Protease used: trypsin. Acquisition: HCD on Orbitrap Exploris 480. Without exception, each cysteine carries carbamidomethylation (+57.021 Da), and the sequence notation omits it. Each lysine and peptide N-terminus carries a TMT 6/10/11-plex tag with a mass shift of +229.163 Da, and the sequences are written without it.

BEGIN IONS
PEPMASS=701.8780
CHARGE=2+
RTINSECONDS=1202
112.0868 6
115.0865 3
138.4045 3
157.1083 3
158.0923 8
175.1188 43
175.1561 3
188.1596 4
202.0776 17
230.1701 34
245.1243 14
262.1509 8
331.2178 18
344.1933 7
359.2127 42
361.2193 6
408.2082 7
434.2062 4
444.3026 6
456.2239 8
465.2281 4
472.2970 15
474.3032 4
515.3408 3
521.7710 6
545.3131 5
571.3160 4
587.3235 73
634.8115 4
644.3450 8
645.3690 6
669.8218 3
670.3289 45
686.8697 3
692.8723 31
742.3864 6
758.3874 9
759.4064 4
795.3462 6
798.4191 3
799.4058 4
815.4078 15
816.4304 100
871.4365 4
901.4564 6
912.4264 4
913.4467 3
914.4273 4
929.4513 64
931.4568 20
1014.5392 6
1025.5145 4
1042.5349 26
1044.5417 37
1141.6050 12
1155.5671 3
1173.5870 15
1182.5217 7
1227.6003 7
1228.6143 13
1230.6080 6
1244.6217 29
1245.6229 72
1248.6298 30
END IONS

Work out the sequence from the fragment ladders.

Charge 2+ and m/z 701.8780 put the neutral mass of the precursor at 1401.741 Da.

From a start of water plus a proton (19.018), the y ions read from the C-terminal end:
y1 175.1188: +156.1010 = R
y2 262.1509: +87.0321 = S
y3 361.2193: +99.0684 = V
y4 474.3032: +113.0839 = L/I
y6 645.3690: +171.0658 = a gap (could be G + N, in either order)
y7 759.4064: +114.0374 = N
y8 816.4304: +57.0240 = G
y9 931.4568: +115.0264 = D
y10 1044.5417: +113.0849 = L/I
From: last y ion; to: whole peptide (MH+); difference: 358.21 = E with the terminal +229.16

The b ions, taken from the N-terminus, build up from a proton (1.007):
b1 359.2127: +358.2054 = E with the terminal +229.16
b2 472.2970: +113.0843 = L/I
b3 587.3235: +115.0265 = D
b4 644.3450: +57.0215 = G
b5 758.3874: +114.0424 = N
b6 815.4078: +57.0204 = G
b7 929.4513: +114.0435 = N
b8 1042.5349: +113.0836 = L/I
b9 1141.6050: +99.0701 = V
From the last b ion up to MH+ less water: 243.13 = a gap (could be R + S, in either order)

It matches ELDGNGNIVSR, which is 1401.741 Da by calculation. The mass differences alone cannot distinguish L from I.

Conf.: near certain
Fragment annotation: 175.1188 (y1) | 262.1509 (y2) | 361.2193 (y3) | 474.3032 (y4) | 645.3690 (y6) | 759.4064 (y7) | 816.4304 (y8) | 931.4568 (y9) | 1044.5417 (y10) | 359.2127 (b1) | 472.2970 (b2) | 587.3235 (b3) | 644.3450 (b4) | 758.3874 (b5) | 815.4078 (b6) | 929.4513 (b7) | 1042.5349 (b8) | 1141.6050 (b9) | 157.1083 (y1-18) | 158.0923 (y1-17) | 245.1243 (y2-17) | 344.1933 (y3-17) | 571.3160 (y5-17) | 742.3864 (y7-17) | 798.4191 (y8-18) | 799.4058 (y8-17) | 913.4467 (y9-18) | 914.4273 (y9-17) | 912.4264 (b7-17) | 1025.5145 (b8-17) | 331.2178 (a1) | 444.3026 (a2) | 901.4564 (a7) | 1014.5392 (a8) | 692.8723 (p-18^2) | 112.0868 (imm. R-17) | 230.1701 (whole tag)